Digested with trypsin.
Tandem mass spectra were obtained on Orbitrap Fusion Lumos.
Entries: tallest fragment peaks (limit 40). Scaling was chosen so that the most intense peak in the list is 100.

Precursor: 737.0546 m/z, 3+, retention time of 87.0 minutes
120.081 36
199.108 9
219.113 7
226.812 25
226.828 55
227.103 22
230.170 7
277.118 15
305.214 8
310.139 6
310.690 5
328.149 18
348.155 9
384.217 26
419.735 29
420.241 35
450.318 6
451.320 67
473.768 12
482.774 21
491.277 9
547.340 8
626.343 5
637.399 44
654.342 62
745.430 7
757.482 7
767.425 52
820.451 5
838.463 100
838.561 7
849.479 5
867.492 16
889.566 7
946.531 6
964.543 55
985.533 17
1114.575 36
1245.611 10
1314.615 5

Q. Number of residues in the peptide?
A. A total of 13 residues.

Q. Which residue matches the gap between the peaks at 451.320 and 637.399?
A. The step is 186.079; tryptophan (W) has residue mass 186.079 and matches it.

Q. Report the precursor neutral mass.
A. 2208.142 Da, the result of (m/z minus 1.00728) times 3.

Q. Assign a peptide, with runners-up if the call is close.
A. (tmtpro)-N(deam)AYIAFEMPETWK(tmtpro) - very strong, 99%

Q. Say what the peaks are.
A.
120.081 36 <F immonium>
199.108 9 <internal PE-CO>
219.113 7 <internal AF>
226.812 25 <?>
226.828 55 <?>
227.103 22 <internal PE>
230.170 7 <?>
277.118 15 <internal FE>
305.214 8 <cleaved tag>
310.139 6 <internal PET-H2O>
310.690 5 <y2-NH3 2+>
328.149 18 <internal PET>
348.155 9 <internal AFE>
384.217 26 <?>
419.735 29 <?>
420.241 35 <b1>
450.318 6 <?>
451.320 67 <y1>
473.768 12 <y5-H2O 2+>
482.774 21 <y5 2+>
491.277 9 <b2>
547.340 8 <?>
626.343 5 <a3>
637.399 44 <y2>
654.342 62 <b3>
745.430 7 <?>
757.482 7 <?>
767.425 52 <b4>
820.451 5 <b5-H2O>
838.463 100 <b5>
838.561 7 <?>
849.479 5 <y4-H2O>
867.492 16 <y4>
889.566 7 <?>
946.531 6 <y5-H2O>
964.543 55 <y5>
985.533 17 <b6>
1114.575 36 <b7>
1245.611 10 <b8>
1314.615 5 <?>

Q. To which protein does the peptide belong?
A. Uncharacterized protein (Bd1079, Q6MNZ3), residues 25 to 37.

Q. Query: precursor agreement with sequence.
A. Theory gives m/z 737.0547; the error is then -0.1 ppm.

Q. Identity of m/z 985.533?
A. The identity of the m/z 985.533 peak is b6: the first 6 residues (NAYIAF), charge 1+.

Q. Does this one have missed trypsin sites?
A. No site was missed.